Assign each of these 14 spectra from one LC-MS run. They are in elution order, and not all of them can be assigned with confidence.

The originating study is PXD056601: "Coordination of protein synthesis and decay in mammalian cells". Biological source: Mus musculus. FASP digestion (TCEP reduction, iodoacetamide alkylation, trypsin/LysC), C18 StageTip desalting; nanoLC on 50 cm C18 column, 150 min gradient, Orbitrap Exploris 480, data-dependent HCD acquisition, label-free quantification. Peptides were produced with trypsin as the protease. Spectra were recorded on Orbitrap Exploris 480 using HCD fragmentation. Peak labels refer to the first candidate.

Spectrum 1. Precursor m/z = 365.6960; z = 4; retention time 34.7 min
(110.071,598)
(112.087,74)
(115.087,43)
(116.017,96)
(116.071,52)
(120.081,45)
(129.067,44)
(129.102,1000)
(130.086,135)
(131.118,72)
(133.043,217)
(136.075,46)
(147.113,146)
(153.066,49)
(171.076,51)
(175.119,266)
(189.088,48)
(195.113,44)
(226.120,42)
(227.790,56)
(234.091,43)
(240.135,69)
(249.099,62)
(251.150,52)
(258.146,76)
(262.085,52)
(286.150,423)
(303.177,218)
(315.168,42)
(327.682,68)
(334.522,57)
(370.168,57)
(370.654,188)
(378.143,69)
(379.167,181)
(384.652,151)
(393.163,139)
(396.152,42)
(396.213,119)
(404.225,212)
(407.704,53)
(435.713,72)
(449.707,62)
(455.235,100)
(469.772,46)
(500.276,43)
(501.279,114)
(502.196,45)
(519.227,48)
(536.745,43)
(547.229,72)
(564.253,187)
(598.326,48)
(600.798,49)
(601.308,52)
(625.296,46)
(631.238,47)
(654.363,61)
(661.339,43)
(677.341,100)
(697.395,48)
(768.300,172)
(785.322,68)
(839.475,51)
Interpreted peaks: 147.113 y1 | 654.363 y5 | 327.682 y5²⁺ | 396.213 y6²⁺ | 501.279 y8²⁺ | 334.522 y8³⁺ | 129.102 y1-H2O | 130.086 y1-NH3 | 258.146 y2-H2O | 500.276 y4-NH3 | 110.071 imm(H)
Leading candidate: NSEKPLHHQLEK (confidence 90%)
Modified residues: none
Monoisotopic mass: 1458.7579 Da
Matched intensity: 34%
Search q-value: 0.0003
Likely also present: C[Carbamidomethyl]TKEEHLC[Carbamidomethyl]TQR/4 at m/z 366.17, with 175.119 y1 | 262.085 b2 | 303.177 y2 | 404.225 y3 | 519.227 b4 | 564.253 y4 | 677.341 y5 | 785.322 b6

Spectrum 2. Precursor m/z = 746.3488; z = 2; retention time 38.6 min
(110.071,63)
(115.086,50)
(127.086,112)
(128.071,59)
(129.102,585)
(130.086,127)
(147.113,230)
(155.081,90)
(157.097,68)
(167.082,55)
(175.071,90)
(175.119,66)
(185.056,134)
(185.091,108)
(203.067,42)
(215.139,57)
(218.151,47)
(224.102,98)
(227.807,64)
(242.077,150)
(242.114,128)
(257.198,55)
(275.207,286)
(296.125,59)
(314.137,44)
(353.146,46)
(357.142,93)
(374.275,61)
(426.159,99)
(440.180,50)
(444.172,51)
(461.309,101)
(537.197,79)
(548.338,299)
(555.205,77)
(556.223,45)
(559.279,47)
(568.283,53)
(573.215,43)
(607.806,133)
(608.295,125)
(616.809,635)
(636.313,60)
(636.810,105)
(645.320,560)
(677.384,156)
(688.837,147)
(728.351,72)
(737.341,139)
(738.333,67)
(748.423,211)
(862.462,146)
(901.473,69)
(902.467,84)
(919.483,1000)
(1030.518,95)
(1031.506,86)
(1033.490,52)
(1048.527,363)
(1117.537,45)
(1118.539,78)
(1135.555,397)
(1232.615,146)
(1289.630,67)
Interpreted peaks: 147.113 y1 | 275.207 y2 | 374.275 y3 | 461.309 y4 | 548.338 y5 | 677.384 y6 | 748.423 y7 | 862.462 y8 | 919.483 y9 | 1048.527 y10 | 1135.555 y11 | 568.283 y11²⁺ | 1232.615 y12 | 616.809 y12²⁺ | 1289.630 y13 | 645.320 y13²⁺ | 688.837 y14²⁺ | 203.067 b2 | 357.142 b4 | 444.172 b5 | 573.215 b6 | 129.102 y1-H2O | 130.086 y1-NH3 | 257.198 y2-H2O | 901.473 y9-H2O | 1030.518 y10-H2O | 1031.506 y10-NH3 | 1118.539 y11-NH3 | 559.279 y11-H2O²⁺ | 607.806 y12-H2O²⁺ | 608.295 y12-NH3²⁺ | 636.313 y13-H2O²⁺ | 636.810 y13-NH3²⁺ | 185.056 b2-H2O | 242.077 b3-H2O | 426.159 b5-H2O | 555.205 b6-H2O | 175.071 a2 | 737.341 p-H2O²⁺ | 127.086 internal GP-CO | 155.081 internal GP | 157.097 internal PS-CO | 167.082 internal PS-H2O | 185.091 internal PS | 224.102 internal SGP-H2O | 242.114 internal SGP
Leading candidate: DSGPSEGNAESSVKK (confidence 99%)
Modified residues: none
Monoisotopic mass: 1490.6849 Da
Matched intensity: 88%
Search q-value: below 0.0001

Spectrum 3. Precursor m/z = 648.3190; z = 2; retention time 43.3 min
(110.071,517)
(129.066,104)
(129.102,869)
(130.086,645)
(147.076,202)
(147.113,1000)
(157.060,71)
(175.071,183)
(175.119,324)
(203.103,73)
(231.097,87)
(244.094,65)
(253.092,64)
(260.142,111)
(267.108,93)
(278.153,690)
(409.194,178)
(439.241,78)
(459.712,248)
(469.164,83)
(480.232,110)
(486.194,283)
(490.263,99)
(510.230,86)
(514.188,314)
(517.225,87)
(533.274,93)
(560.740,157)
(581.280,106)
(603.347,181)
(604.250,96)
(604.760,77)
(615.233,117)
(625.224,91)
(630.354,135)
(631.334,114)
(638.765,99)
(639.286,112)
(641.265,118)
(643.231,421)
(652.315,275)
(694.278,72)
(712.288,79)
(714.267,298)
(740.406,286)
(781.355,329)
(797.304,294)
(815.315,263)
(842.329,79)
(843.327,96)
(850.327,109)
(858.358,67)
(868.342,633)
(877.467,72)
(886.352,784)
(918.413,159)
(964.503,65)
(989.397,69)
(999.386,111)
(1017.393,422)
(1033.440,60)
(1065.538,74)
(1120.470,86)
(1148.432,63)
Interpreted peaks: 175.119 y1 | 490.263 y4 | 603.347 y5 | 740.406 y6 | 877.467 y7 | 439.241 y7²⁺ | 964.503 y8 | 1065.538 y9 | 533.274 y9²⁺ | 231.097 b2 | 203.103 a2 | 110.071 imm(H)
Leading candidate: TETSHHLSLDR (confidence 90%)
Modified residues: none
Monoisotopic mass: 1294.6266 Da
Matched intensity: 15%
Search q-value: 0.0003
Likely also present: SSSDHEATAMMK/2 at m/z 647.77, with 147.113 y1 | 175.071 b2 | 278.153 y2 | 409.194 y3 | 480.232 y4 | 514.188 b5 | 581.280 y5 | 643.231 b6 | 652.315 y6 | 714.267 b7 | 781.355 y7 | 815.315 b8 | 886.352 b9 | 918.413 y8 | 1017.393 b10 | 1033.440 y9 | 1148.432 b11

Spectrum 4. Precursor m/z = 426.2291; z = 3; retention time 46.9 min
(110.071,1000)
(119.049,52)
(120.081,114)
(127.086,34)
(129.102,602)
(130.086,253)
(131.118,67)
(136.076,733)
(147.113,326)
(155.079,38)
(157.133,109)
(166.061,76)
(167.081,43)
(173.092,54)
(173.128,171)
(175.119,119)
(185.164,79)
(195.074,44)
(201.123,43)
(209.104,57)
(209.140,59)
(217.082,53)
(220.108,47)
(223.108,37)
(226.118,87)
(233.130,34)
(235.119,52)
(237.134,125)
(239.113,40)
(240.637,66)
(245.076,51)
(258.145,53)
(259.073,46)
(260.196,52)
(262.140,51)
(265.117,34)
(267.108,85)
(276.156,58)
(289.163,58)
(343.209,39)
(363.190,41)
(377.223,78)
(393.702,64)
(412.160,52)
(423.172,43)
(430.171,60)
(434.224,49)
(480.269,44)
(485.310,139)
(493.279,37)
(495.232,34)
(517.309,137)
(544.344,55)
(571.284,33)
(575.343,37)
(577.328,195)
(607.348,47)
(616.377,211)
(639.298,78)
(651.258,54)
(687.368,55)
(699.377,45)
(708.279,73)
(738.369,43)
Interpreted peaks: 147.113 y1 | 544.344 y6 | 129.102 y1-H2O | 130.086 y1-NH3 | 493.279 y11-NH3²⁺ | 110.071 imm(H)
Leading candidate: HHNGSSIAGGLVK (confidence 60%)
Likely also present: HEYFMHATDK/3 at m/z 426.86, with 262.140 y2 | 267.108 b2 | 363.190 y3 | 430.171 b3 | 434.224 y4 | 571.284 y5 | 708.279 b5

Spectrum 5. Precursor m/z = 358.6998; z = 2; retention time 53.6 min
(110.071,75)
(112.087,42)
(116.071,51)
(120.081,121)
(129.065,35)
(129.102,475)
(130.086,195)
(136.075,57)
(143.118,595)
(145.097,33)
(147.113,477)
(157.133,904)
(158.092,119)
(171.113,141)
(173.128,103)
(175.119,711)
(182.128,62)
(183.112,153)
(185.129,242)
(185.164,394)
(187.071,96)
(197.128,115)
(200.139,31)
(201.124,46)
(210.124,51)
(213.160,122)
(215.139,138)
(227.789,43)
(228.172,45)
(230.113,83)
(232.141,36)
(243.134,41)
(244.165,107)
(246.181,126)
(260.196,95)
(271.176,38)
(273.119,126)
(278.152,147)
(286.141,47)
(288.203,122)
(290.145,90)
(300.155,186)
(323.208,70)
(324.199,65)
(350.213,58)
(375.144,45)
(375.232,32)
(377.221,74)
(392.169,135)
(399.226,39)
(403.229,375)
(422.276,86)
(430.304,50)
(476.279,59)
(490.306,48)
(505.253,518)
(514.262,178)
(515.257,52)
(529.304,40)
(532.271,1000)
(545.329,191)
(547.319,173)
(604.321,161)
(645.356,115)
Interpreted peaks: 147.113 y1 | 244.165 y2 | 200.139 b2 | 271.176 b3 | 129.102 y1-H2O | 130.086 y1-NH3 | 286.141 y6-NH3²⁺ | 182.128 b2-H2O | 183.112 b2-NH3
Leading candidate: KAADSPK (confidence 40%)

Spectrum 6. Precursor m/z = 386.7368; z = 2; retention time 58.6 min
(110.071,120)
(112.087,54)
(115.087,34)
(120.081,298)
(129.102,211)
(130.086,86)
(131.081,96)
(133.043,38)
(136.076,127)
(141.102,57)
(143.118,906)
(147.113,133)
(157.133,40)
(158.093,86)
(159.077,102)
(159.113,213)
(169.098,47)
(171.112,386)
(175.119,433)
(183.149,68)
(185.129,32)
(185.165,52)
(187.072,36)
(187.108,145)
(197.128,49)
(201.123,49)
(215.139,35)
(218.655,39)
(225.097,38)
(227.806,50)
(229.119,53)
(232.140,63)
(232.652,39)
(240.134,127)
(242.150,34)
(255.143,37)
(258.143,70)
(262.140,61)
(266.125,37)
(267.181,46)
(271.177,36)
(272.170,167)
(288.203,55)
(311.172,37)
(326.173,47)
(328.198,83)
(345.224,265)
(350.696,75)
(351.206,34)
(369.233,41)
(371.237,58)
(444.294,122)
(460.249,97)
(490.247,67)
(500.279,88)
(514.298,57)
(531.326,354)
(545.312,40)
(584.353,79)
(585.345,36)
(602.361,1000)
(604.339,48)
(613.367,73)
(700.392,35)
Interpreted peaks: 175.119 y1 | 232.140 y2 | 345.224 y3 | 444.294 y4 | 531.326 y5 | 602.361 y6 | 171.112 b2 | 242.150 b3 | 158.093 y1-NH3 | 328.198 y3-NH3 | 514.298 y5-NH3 | 584.353 y6-H2O | 311.172 b4-H2O | 143.118 a2 | 131.081 internal AS-CO | 159.077 internal AS | 159.113 internal SV-CO | 169.098 internal SV-H2O | 187.108 internal SV | 240.134 internal VAS-H2O | 258.143 internal VAS | 112.087 imm(R-NH3)
Leading candidate: AVASVLGR (confidence 99%)
Modified residues: none
Monoisotopic mass: 771.4603 Da
Matched intensity: 62%
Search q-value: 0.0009

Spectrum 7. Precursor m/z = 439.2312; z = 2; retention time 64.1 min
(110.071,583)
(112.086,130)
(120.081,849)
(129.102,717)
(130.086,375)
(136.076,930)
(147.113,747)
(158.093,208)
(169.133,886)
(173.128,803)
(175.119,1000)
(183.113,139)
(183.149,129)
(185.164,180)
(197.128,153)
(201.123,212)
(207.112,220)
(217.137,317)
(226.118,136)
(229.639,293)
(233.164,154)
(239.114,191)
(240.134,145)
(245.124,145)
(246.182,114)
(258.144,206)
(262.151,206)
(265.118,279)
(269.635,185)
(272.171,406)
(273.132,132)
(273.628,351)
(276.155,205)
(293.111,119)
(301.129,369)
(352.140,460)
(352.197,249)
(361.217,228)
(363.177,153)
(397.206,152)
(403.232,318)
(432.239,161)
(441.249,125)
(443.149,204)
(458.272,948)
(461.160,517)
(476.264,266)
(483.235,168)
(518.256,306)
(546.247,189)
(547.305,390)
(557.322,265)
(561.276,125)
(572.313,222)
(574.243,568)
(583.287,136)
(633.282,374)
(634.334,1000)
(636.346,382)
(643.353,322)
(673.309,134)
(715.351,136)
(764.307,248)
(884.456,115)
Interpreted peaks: 175.119 y1 | 363.177 y3 | 476.264 y4 | 547.305 y5 | 634.334 y6 | 158.093 y1-NH3 | 226.118 b3-H2O | 112.086 imm(R-NH3)
Leading candidate: GSVSALMGR (confidence 90%)
Modified residues: none
Monoisotopic mass: 876.4487 Da
Matched intensity: 16%
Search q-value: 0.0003
Likely also present: HYC[Carbamidomethyl]IVANPVSR/3 at m/z 439.22, with 262.151 y2 | 301.129 b2 | 361.217 y3 | 458.272 y4 | 461.160 b3 | 572.313 y5 | 574.243 b4 | 643.353 y6 | 673.309 b5

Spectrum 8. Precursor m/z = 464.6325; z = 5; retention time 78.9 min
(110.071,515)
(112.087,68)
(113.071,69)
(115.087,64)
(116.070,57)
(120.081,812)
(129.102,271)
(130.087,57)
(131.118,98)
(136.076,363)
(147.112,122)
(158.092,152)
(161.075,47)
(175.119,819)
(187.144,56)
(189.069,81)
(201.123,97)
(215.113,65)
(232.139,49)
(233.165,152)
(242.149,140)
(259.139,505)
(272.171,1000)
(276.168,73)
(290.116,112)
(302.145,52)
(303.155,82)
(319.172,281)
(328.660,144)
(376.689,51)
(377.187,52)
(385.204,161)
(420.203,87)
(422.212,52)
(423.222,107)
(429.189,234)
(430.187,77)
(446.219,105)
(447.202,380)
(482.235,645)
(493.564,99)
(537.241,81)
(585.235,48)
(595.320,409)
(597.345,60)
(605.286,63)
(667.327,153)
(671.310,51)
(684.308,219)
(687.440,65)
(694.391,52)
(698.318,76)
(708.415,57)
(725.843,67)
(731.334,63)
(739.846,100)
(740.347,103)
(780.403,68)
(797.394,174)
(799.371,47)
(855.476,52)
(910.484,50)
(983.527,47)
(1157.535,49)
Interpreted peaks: 175.119 y1 | 272.171 y2 | 694.391 y6 | 242.149 b2 | 1157.535 b9 | 671.310 b11²⁺ | 739.846 b12²⁺ | 493.564 b12³⁺ | 158.092 y1-NH3 | 731.334 b12-NH3²⁺ | 423.222 internal PPLD | 110.071 imm(H) | 112.087 imm(R-NH3) | 120.081 imm(F) | 136.076 imm(Y) | 740.347 b12²⁺ M+1
Leading candidate: LQYYHEHSVPSHFPPLDPR (confidence 90%)
Modified residues: none
Monoisotopic mass: 2318.1232 Da
Matched intensity: 42%
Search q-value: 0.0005
Likely also present: VGDHQFLLYSGR/3 at m/z 464.57, with 232.139 y2 | 319.172 y3 | 482.235 y4 | 537.241 b5 | 595.320 y5 | 684.308 b6 | 797.394 b7 | 855.476 y7 | 983.527 y8

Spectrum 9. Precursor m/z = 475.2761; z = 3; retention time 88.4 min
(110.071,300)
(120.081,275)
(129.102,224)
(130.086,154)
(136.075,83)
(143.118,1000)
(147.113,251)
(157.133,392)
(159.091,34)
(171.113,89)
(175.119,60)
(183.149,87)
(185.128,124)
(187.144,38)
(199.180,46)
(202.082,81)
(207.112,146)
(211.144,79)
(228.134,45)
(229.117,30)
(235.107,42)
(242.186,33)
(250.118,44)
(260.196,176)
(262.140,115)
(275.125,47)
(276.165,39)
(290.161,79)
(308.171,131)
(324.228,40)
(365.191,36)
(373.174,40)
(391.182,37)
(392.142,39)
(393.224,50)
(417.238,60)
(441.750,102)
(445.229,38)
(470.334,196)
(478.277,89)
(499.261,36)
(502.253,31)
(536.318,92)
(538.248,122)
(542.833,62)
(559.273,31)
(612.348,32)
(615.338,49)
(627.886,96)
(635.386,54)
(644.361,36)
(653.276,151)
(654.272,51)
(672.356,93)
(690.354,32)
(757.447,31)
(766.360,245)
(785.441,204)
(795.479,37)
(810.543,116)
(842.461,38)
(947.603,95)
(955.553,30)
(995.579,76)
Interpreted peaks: 147.113 y1 | 260.196 y2 | 187.144 y3²⁺ | 470.334 y4 | 612.348 y11²⁺ | 129.102 y1-H2O | 130.086 y1-NH3 | 242.186 y2-H2O
Leading candidate: SLNLVDSPQPLLK (confidence 90%)
Modified residues: none
Monoisotopic mass: 1422.8082 Da
Matched intensity: 16%
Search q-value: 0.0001
Likely also present: ALLDFEDK/2 at m/z 475.74, with 185.128 b2 | 262.140 y2 | 391.182 y3 | 538.248 y4 | 653.276 y5 | 766.360 y6

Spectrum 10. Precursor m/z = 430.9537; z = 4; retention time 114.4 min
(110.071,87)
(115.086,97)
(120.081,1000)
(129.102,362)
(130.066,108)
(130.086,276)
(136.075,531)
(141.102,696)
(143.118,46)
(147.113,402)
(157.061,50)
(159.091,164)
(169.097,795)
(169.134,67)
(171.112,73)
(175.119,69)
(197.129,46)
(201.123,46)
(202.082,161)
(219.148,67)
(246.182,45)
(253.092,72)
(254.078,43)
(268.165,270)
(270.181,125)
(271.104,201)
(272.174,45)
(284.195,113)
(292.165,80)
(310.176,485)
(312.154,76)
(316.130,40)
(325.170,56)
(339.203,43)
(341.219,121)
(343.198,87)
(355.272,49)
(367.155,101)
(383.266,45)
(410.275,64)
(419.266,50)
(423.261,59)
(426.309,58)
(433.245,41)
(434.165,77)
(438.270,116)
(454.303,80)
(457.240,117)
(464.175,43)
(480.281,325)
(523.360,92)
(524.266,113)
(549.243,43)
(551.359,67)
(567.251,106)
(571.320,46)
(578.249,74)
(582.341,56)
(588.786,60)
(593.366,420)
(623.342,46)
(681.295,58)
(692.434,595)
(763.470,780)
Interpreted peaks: 147.113 y1 | 246.182 y2 | 571.320 y5 | 623.342 y10²⁺ | 202.082 b2 | 316.130 b3 | 129.102 y1-H2O | 130.086 y1-NH3 | 343.198 y3-NH3 | 457.240 y4-NH3 | 120.081 imm(F) | 159.091 imm(W)
Leading candidate: NSNC[Carbamidomethyl]FVEWIPNNVK (confidence 90%)
Modified residues: carbamidomethylation on C4
Monoisotopic mass: 1719.8039 Da
Matched intensity: 25%
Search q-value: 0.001

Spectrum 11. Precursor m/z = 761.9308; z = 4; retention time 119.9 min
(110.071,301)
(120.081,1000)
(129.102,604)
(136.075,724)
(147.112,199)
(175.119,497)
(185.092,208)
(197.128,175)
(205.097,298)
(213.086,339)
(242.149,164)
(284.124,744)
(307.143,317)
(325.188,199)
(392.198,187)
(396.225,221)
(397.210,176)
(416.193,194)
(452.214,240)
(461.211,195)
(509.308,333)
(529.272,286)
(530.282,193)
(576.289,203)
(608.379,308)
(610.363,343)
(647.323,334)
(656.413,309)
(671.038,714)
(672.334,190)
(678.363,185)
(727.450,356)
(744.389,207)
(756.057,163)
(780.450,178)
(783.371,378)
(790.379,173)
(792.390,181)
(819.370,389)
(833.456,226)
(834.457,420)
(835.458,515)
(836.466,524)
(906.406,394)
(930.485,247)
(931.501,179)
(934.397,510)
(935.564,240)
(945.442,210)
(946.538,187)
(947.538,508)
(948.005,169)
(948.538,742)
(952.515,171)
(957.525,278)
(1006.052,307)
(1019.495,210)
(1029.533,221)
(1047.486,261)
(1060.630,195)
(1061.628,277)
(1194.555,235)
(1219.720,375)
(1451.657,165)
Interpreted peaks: 175.119 y1 | 656.413 y6 | 727.450 y7 | 1219.720 y12 | 610.363 y12²⁺ | 780.450 y15²⁺ | 957.525 y18²⁺ | 1006.052 y19²⁺ | 671.038 y19³⁺ | 197.128 b2 | 608.379 b6 | 836.466 b8 | 325.188 internal PVQ | 396.225 internal PVQA | 452.214 internal PPQE | 509.308 internal PVQAL
Leading candidate: VPVQALPMVVPPQEPDKPPANLAATLPVR (confidence 90%)
Modified residues: none
Monoisotopic mass: 3043.6892 Da
Matched intensity: 27%
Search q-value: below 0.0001

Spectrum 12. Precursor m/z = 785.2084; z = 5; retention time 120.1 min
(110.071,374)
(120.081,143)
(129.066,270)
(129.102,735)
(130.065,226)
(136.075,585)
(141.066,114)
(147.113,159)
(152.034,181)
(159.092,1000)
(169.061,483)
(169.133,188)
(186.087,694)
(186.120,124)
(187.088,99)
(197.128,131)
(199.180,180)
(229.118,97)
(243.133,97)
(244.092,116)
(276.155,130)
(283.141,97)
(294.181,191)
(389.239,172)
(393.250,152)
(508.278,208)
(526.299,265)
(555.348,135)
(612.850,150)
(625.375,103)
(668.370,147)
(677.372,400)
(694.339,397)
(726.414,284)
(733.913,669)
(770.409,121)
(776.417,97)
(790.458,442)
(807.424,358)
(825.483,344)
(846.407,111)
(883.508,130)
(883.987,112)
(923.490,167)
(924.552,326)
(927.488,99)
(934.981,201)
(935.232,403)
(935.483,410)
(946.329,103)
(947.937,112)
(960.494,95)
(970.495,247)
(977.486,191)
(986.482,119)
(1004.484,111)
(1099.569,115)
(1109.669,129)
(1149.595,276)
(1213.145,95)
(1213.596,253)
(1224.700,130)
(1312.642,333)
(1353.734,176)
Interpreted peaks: 147.113 y1 | 276.155 y2 | 389.239 y3 | 526.299 y4 | 726.414 y6 | 825.483 y7 | 924.552 y8 | 1109.669 y10 | 1224.700 y11 | 612.850 y11²⁺ | 1353.734 y12 | 677.372 y12²⁺ | 733.913 y13²⁺ | 790.458 y14²⁺ | 1099.569 y19²⁺ | 1213.145 y21²⁺ | 186.087 b2 | 283.141 b3 | 129.102 y1-H2O | 186.120 y3-H2O²⁺ | 668.370 y12-H2O²⁺ | 169.061 b2-NH3 | 169.133 internal PV-CO | 197.128 internal PV | 229.118 internal EV | 243.133 internal EL | 244.092 internal NE | 294.181 internal PPV | 393.250 internal PPVV | 508.278 internal PPVVD | 110.071 imm(H) | 136.075 imm(Y) | 159.092 imm(W)
Leading candidate: GQPPVVDGELYNEVKVEESSWLIEDGKVVTVHLEK (confidence 99%)
Modified residues: none
Monoisotopic mass: 3921.0048 Da
Matched intensity: 61%
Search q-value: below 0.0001

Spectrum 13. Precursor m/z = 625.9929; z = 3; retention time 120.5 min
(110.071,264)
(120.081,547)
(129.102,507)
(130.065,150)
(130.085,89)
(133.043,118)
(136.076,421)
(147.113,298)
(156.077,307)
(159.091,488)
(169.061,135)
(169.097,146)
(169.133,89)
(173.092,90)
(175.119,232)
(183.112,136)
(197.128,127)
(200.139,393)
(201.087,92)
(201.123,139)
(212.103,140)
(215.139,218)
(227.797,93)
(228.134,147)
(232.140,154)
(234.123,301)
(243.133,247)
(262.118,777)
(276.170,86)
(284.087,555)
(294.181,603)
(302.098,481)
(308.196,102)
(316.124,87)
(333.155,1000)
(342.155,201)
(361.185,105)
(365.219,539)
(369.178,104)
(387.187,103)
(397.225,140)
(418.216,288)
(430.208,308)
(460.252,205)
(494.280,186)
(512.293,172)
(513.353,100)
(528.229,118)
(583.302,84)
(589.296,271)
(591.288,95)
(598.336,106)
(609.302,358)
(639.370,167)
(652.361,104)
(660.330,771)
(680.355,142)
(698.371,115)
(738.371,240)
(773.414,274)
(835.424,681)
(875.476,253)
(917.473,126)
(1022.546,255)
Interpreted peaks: 175.119 y1 | 232.140 y2 | 361.185 y3 | 460.252 y4 | 589.296 y5 | 660.330 y6 | 773.414 y7 | 243.133 b2 | 917.473 b8 | 215.139 a2 | 120.081 imm(F) | 159.091 imm(W)
Leading candidate: LEAQKFEAWLAEVEGR (confidence 99%)
Modified residues: none
Monoisotopic mass: 1874.9527 Da
Matched intensity: 22%
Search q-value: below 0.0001

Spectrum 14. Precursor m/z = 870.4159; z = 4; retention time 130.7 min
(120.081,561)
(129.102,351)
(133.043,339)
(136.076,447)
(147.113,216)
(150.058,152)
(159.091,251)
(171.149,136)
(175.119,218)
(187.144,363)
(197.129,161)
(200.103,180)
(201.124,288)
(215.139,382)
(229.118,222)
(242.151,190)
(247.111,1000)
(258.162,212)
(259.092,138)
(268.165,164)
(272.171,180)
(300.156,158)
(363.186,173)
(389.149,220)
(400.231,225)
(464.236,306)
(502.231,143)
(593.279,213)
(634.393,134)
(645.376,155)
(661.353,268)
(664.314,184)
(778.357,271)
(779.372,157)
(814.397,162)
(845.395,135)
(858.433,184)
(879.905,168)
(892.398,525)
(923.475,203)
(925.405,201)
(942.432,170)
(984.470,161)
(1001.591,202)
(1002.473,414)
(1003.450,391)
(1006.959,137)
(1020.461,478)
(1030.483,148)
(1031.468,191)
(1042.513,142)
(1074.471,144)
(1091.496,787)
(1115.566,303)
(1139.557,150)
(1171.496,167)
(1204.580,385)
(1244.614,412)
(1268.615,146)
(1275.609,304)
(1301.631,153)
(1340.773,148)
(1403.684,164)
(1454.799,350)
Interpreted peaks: 147.113 y1 | 363.186 y3 | 464.236 y4 | 593.279 y5 | 664.314 y6 | 778.357 y7 | 892.398 y8 | 1020.461 y9 | 1091.496 y10 | 1204.580 y11 | 1275.609 y12 | 1403.684 y13 | 215.139 b2 | 858.433 b8 | 1002.473 b10 | 1115.566 b11 | 1244.614 b12 | 1301.631 b13 | 845.395 b16²⁺ | 925.405 b17²⁺ | 129.102 y1-H2O | 1074.471 y10-NH3 | 197.129 b2-H2O | 268.165 b3-H2O | 984.470 b10-H2O | 779.372 b15-NH3²⁺ | 187.144 a2 | 200.103 internal QA | 201.124 internal SL | 229.118 internal LD | 242.151 internal LQ | 300.156 internal LEG | 389.149 internal C[Carbamidomethyl]LD | 502.231 internal LDC[Carbamidomethyl]L | 133.043 imm(C(cam))
Leading candidate: ITAADRTEGSLEGC[Carbamidomethyl]LDC[Carbamidomethyl]LLQALAQNNAETSEK (confidence 99%)
Modified residues: carbamidomethylation on C14 and carbamidomethylation on C17
Monoisotopic mass: 3477.6352 Da
Matched intensity: 58%
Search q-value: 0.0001